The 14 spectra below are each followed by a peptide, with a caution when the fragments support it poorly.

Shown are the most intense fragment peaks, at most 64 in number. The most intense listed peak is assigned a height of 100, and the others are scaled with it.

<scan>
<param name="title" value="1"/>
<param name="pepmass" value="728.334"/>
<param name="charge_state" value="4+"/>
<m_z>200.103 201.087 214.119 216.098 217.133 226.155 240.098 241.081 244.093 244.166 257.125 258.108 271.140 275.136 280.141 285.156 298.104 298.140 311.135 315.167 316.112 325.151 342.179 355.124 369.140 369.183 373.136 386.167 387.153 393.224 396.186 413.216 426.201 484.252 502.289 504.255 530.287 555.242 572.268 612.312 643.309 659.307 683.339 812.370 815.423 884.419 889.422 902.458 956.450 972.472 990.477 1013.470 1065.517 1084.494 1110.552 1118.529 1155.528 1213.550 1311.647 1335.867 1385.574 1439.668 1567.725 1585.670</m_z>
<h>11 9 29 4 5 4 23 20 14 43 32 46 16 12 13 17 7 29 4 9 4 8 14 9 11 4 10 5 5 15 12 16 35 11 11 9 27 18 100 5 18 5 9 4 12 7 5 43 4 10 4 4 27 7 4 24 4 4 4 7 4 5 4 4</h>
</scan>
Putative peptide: AAAAQAQAEAARAEEQQEGGEEAAPAEQQ [highly likely]
Peak identities: {"b3": 214.119, "internal-EGG": 244.093, "y2-H2O": 257.125, "y2-NH3": 258.108, "internal-AAQ": 271.140, "y2": 275.136, "b4": 285.156, "internal-PAE": 298.140, "internal-AAAQ": 342.179, "internal-EGGE": 373.136, "y3-H2O": 386.167, "y3-NH3": 387.153, "b5-NH3": 396.186, "b5": 413.216, "internal-PAEQ": 426.201, "b6": 484.252, "y5-NH3": 555.242, "y5": 572.268, "b7": 612.312, "y6": 643.309, "b8": 683.339}

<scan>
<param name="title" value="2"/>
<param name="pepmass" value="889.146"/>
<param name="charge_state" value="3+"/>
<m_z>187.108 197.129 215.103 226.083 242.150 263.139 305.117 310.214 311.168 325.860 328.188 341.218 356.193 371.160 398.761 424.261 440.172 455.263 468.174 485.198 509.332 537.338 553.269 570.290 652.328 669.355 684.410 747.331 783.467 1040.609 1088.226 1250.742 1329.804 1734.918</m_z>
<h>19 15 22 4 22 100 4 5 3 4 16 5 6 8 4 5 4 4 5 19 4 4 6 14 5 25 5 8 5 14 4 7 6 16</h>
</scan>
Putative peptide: DVLQNVPVIGGLFVKEPLPASDNPF [highly likely]
Peak identities: {"a2": 187.108, "internal-VP": 197.129, "b2": 215.103, "internal-LQ": 242.150, "y2": 263.139, "internal-PVI": 310.214, "b3": 328.188, "internal-VLQ": 341.218, "internal-LQN": 356.193, "internal-VLQN": 455.263, "internal-PASDN": 485.198, "internal-PVIGGL": 537.338, "b5-NH3": 553.269, "b5": 570.290, "b6-NH3": 652.328, "b6": 669.355, "y7": 747.331}

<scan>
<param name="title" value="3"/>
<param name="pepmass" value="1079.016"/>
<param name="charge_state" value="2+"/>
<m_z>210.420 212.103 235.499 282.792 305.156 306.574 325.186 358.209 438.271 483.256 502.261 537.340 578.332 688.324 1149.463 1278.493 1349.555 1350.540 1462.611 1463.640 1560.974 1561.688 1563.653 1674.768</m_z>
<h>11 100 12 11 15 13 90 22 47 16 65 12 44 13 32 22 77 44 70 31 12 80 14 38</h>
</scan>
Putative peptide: GTPNILVLAEC[Carbamidomethyl]WDADGSPNK [highly likely]
Peak identities: {"internal-PN": 212.103, "internal-PNI": 325.186, "y3": 358.209, "internal-PNIL": 438.271, "b5": 483.256, "y5": 502.261, "internal-PNILV": 537.340, "b6-H2O": 578.332, "y7": 688.324, "y10": 1149.463, "y11": 1278.493, "y12": 1349.555, "y13": 1462.611, "y14": 1561.688, "y15": 1674.768}

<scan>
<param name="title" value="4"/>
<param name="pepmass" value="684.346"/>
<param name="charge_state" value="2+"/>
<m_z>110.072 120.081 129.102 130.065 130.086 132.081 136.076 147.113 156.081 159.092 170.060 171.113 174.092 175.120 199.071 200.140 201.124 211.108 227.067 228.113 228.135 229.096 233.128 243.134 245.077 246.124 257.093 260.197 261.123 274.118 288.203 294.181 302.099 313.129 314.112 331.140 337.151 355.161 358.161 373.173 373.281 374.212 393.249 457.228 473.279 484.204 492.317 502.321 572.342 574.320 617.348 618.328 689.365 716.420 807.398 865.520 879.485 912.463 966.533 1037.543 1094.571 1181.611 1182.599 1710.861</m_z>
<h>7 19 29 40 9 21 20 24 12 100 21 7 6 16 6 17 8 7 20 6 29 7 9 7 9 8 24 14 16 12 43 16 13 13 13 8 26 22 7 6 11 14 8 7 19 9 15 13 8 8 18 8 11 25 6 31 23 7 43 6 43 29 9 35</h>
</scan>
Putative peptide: WSGASYVDELLK [almost certain]
Peak identities: {"y1-H2O": 129.102, "y1-NH3": 130.086, "Imm-Y": 136.076, "y1": 147.113, "Imm-W": 159.092, "a2": 246.124, "y2": 260.197, "b2": 274.118, "b3-H2O": 313.129, "b3": 331.140, "internal-DEL": 358.161, "y3": 373.281, "internal-VDEL": 457.228, "y4": 502.321, "y5": 617.348, "y6": 716.420, "y7": 879.485, "y9": 1037.543, "y10": 1094.571, "y11": 1181.611}

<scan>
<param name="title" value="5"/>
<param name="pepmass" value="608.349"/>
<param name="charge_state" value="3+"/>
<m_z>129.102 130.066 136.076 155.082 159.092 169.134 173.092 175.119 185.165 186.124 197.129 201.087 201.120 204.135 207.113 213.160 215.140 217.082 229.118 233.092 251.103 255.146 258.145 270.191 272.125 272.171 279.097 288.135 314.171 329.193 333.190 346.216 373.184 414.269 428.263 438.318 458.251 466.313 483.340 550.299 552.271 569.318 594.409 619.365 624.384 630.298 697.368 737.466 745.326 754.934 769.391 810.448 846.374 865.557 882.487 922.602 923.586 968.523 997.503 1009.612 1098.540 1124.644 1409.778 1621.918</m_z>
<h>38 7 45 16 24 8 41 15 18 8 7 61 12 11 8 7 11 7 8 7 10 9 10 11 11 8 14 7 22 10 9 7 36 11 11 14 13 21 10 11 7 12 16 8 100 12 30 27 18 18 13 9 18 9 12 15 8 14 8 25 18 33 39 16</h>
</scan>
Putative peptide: RIPVKNFSAIFFGAQK [highly likely]
Peak identities: {"y1-H2O": 129.102, "b3-H2O++": 175.119, "y2-NH3": 258.145, "b2": 270.191, "b6-NH3++": 346.216, "b7++": 428.263, "a4": 438.318, "b4": 466.313, "y5": 550.299, "b5": 594.409, "y6": 697.368, "y7": 810.448, "y9": 968.523}

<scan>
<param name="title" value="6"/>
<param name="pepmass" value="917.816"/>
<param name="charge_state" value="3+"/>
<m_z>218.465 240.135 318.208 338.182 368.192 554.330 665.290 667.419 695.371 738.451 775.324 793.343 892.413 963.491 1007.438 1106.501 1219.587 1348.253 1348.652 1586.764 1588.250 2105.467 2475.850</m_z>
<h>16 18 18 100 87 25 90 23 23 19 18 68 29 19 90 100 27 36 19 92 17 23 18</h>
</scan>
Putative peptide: AAVGALALAAADAVPAAQLVDVQPDDYR [highly likely]
Peak identities: {"internal-PAA": 240.135, "y2": 338.182, "internal-PAAQ": 368.192, "b7": 554.330, "y5": 665.290, "b8": 667.419, "b9": 738.451, "y6-H2O": 775.324, "y6": 793.343, "y7": 892.413, "y8": 1007.438, "y9": 1106.501, "y10": 1219.587, "y14": 1586.764}

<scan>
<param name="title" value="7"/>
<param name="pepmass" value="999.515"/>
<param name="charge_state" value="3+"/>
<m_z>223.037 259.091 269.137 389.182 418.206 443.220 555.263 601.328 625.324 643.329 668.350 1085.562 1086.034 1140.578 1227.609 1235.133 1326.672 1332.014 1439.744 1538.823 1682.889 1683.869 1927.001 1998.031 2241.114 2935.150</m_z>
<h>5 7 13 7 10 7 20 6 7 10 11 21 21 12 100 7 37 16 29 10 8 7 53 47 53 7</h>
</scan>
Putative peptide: LAEESLLAGDAPFGSVLVSSSGQILHQDR [almost certain]
Peak identities: {"internal-EE": 259.091, "internal-PFGS": 389.182, "y3": 418.206, "b4": 443.220, "y4": 555.263, "b6-H2O": 625.324, "b6": 643.329, "y5": 668.350, "y21++": 1085.562, "y10": 1140.578, "y11": 1227.609, "y12": 1326.672, "y13": 1439.744, "y14": 1538.823, "y16": 1682.889, "y18": 1927.001, "y19": 1998.031, "y22": 2241.114}

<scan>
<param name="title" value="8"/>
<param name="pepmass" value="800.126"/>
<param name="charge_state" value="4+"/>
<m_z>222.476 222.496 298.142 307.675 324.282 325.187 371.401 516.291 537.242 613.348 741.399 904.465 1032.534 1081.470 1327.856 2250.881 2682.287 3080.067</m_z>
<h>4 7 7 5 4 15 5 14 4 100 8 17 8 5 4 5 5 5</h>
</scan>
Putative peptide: DSISSQASSYHVSEYGSPSPVQYQPPPFR [about even]
Peak identities: {"b3-H2O": 298.142, "internal-PVQ": 325.187, "y4": 516.291, "y5": 613.348, "y6": 741.399, "y7": 904.465, "y8": 1032.534}

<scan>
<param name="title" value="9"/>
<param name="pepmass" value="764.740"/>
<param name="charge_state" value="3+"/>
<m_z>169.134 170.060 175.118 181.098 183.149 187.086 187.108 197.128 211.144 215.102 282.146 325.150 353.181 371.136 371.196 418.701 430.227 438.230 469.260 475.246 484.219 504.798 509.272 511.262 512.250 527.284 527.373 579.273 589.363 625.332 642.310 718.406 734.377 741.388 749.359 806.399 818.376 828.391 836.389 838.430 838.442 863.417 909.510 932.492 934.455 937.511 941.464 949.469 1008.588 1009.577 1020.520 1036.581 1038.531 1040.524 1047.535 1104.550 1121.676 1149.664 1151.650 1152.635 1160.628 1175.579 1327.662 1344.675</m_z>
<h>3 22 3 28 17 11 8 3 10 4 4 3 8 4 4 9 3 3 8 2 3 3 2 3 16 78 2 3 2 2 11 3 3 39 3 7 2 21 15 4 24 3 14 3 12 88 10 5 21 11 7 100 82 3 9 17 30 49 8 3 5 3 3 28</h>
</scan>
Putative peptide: FYTAEIVLVLEFLHEQQGR [less likely]
Peak identities: {"y1": 175.118, "a8": 909.510, "b8": 937.511, "a9": 1008.588, "b9": 1036.581, "a10": 1121.676, "b10": 1149.664}

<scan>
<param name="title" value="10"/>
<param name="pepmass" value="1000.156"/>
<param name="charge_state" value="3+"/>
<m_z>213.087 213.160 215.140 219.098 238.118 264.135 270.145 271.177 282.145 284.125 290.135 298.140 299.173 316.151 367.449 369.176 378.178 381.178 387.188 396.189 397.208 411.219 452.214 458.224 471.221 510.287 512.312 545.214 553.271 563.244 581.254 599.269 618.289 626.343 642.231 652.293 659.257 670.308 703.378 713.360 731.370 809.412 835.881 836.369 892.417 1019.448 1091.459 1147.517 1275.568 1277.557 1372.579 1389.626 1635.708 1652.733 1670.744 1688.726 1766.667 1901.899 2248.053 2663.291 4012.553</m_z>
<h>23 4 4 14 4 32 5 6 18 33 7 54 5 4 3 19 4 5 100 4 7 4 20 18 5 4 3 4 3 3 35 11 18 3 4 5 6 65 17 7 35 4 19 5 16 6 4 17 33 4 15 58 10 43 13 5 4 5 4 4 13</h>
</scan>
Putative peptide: AGGLGDFIC[Carbamidomethyl]QQQNPTTIVIDSLPDAPAEA [highly likely]
Peak identities: {"internal-PD": 213.087, "internal-IV": 213.160, "internal-TI": 215.140, "y2": 219.098, "a4": 271.177, "internal-PDA": 284.125, "y3": 290.135, "internal-PAE": 298.140, "b4": 299.173, "internal-IDS": 316.151, "y4-H2O": 369.176, "internal-PDAP": 381.178, "y4": 387.188, "internal-LPDA": 397.208, "internal-PDAPA": 452.214, "y5": 458.224, "b6": 471.221, "internal-PTTIV": 512.312, "internal-C[Carbamidomethyl]QQQ": 545.214, "internal-PDAPAE": 581.254, "b7": 618.289, "y7-H2O": 652.293, "y7": 670.308, "a8": 703.378, "b8-H2O": 713.360, "b8": 731.370, "b10": 1019.448, "b11": 1147.517, "b12": 1275.568, "b13-NH3": 1372.579, "b13": 1389.626, "b16-H2O": 1670.744}

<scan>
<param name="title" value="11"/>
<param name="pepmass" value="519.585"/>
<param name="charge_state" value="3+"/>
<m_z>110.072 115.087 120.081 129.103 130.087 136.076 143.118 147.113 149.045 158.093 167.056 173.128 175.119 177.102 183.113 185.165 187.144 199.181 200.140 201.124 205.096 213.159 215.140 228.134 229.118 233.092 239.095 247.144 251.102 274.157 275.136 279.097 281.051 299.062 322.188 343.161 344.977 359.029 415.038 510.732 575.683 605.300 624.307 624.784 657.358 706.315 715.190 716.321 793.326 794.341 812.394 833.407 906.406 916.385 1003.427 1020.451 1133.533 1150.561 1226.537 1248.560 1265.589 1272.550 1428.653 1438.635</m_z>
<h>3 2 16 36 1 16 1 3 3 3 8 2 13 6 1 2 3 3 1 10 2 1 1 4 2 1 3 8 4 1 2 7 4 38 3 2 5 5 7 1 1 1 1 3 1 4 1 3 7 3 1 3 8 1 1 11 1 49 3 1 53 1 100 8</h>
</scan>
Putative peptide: KAWTM[Oxidation]TTSSPQFR [more likely than not]
Peak identities: {"Imm-F": 120.081, "y1-NH3": 158.093, "y1": 175.119, "b2-NH3": 183.113, "b2": 200.140, "y4++": 274.157, "y2": 322.188, "y12-NH3++": 706.315, "b8-NH3": 906.406, "y12": 1428.653}

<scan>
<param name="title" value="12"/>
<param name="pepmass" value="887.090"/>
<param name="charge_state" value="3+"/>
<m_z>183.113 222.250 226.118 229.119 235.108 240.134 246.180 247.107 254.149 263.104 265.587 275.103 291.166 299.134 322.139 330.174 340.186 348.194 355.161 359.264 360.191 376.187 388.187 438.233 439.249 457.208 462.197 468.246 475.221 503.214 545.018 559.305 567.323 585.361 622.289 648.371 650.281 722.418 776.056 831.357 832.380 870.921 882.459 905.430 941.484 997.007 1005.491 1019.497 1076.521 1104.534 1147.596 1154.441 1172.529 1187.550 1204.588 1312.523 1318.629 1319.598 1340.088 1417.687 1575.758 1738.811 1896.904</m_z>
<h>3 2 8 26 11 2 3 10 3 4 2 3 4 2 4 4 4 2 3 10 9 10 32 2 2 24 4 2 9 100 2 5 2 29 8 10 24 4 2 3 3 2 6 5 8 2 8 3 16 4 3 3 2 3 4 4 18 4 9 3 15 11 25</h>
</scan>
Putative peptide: [Gln->pyro-Glu]-QYLDFLSAYSAVNQGHC[Carbamidomethyl]HPELVK [almost certain]
Peak identities: {"internal-LD": 229.119, "internal-AY": 235.108, "y2": 246.180, "a2": 247.107, "internal-DF": 263.104, "b2": 275.103, "internal-SAY": 322.139, "internal-PEL": 340.186, "y3": 359.264, "a3": 360.191, "internal-LDF": 376.187, "b3": 388.187, "a4": 475.221, "b4": 503.214, "y5": 585.361, "a5": 622.289, "b5": 650.281, "y6": 722.418, "b7-H2O": 832.380, "y7": 882.459, "y16++": 905.430, "y18++": 1005.491, "y8": 1019.497, "y9": 1076.521, "y10-NH3": 1187.550, "y10": 1204.588, "y11": 1318.629, "y12": 1417.687, "y14": 1575.758, "y15": 1738.811, "y17": 1896.904}

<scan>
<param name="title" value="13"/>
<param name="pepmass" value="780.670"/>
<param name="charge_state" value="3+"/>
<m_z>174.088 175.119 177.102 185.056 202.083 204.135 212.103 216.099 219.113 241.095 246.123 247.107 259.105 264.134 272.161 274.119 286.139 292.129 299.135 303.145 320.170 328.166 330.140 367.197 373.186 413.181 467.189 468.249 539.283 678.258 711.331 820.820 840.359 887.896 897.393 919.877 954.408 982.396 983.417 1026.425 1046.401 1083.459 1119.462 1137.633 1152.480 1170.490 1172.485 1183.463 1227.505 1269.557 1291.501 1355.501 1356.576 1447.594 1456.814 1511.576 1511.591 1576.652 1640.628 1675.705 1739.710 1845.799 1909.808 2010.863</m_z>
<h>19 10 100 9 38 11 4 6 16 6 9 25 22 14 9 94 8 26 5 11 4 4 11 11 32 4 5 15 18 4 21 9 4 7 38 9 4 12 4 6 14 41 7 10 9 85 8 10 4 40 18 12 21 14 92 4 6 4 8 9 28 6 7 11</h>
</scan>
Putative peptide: NSGATAVVEGVGDHGC[Carbamidomethyl]EYM[Oxidation]TGGR [almost certain]
Peak identities: {"a2": 174.088, "y1": 175.119, "b2-NH3": 185.056, "b2": 202.083, "internal-SGA": 216.099, "b3-H2O": 241.095, "b3": 259.105, "internal-TAV": 272.161, "internal-VEG": 286.139, "b4": 330.140, "y4-NH3": 373.186, "b5-H2O": 413.181, "y12++": 678.258, "y15++": 820.820, "y17-CH4SO++": 887.896, "y17++": 919.877, "y9-CH4SO": 982.396, "b20++": 1026.425, "y9": 1046.401, "b22++": 1083.459, "y10-CH4SO": 1119.462, "y10": 1183.463, "y12-CH4SO": 1291.501, "y12": 1355.501, "y14-CH4SO": 1447.594, "y14": 1511.591, "y15": 1640.628, "y16-CH4SO": 1675.705, "y16": 1739.710, "y18": 1909.808, "y19": 2010.863}

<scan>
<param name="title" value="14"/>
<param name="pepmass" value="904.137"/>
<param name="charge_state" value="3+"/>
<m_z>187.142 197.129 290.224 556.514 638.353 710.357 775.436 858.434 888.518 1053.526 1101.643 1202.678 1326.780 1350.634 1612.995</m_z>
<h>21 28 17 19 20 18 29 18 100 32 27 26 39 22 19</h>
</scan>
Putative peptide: VPVLYGHADTPAESATNVLLDTLWK [highly likely]
Peak identities: {"b2": 197.129, "b14-H2O++": 710.357, "y6": 775.436, "y7": 888.518, "y10": 1202.678}

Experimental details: Organism of origin: Verticillium dahliae JR2. Digestion was done with trypsin. The experiment used Q Exactive HF as its mass spectrometer. Fragment m/z values are singly charged equivalents where a charge could be assigned, and as recorded otherwise.